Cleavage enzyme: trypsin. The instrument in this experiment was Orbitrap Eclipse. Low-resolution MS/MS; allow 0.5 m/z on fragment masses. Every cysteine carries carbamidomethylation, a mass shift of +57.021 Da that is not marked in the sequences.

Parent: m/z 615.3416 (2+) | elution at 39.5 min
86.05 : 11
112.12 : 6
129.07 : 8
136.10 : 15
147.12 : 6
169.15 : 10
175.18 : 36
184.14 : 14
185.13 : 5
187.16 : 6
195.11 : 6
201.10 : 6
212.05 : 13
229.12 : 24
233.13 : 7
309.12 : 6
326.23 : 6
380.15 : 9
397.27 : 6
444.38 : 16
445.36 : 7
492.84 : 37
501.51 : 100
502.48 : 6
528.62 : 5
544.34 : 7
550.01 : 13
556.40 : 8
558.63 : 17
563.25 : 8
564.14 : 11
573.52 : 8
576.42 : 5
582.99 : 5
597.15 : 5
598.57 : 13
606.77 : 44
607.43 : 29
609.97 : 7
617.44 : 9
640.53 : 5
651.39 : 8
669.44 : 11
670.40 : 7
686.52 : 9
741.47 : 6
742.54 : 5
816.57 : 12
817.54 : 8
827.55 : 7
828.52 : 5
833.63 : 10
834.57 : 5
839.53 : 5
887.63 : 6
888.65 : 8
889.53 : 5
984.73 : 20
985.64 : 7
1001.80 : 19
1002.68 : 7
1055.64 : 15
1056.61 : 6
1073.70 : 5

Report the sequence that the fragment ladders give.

From precursor m/z 615.3416 and charge 2+, the neutral mass comes to 1228.669 Da.

y series, C-terminal residue first, counted from water plus a proton (19.018):
y1 175.18: +156.16 = R
y3 444.38: +269.20 = a gap (could be L/I + R, in either order)
y4 573.52: +129.14 = E
y5 686.52: +113.00 = L/I
y6 833.63: +147.11 = F
y8 1001.80: +168.17 = a gap (could be A + P, in either order)
Delta (MH+ - last y): 227.88 = a gap (could be D + L/I, or E + V, or M + P, or N + N, in either order)

b series, reading in from the N-terminus, initial value a proton (1.007):
b2 229.12: +228.11 = a gap (could be D + L/I, or E + V, or M + P, or N + N, in either order)
b3 326.23: +97.11 = P
b4 397.27: +71.04 = A
b5 544.34: +147.07 = F
b? 1055.64: +511.30 = a gap, not read here
From the final b ion to the full peptide (MH+, water subtracted): 156.03 = R

Sequence with mass gaps: [gap 228.11]PAFLE[gap 269.20]R. L = Leu or Ile.

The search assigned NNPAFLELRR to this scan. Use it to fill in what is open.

The gap of 228.11 is NN, calculated 228.086.
The gap of 269.20 is LR, calculated 269.185.
The peptide's calculated mass is 1228.668 Da.

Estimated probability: 0.99
Peaks accounted for: imm(L/I) at 86.05 | y(1) at 175.18 | a(2) at 201.10 | b(2)-NH3 at 212.05 | b(2) at 229.12 | b(3)-NH3 at 309.12 | b(3) at 326.23 | b(4)-NH3 at 380.15 | b(4) at 397.27 | y(3) at 444.38 | y(3) 13C at 445.36 | y(8) 2+ at 501.51 | b(5) at 544.34 | y(4)-NH3 at 556.40 | y(9) 2+ at 558.63 | y(4) at 573.52 | p-H2O 2+ at 606.77 | b(6)-NH3 at 640.53 | y(5)-NH3 at 669.44 | y(5) at 686.52 | y(6)-NH3 at 816.57 | y(6) at 833.63 | y(6) 13C at 834.57 | y(7)-NH3 at 887.63 | y(8)-NH3 at 984.73 | y(8)-NH3 13C at 985.64 | y(8) at 1001.80 | y(8) 13C at 1002.68 | b(9) at 1055.64 | b(9) 13C at 1056.61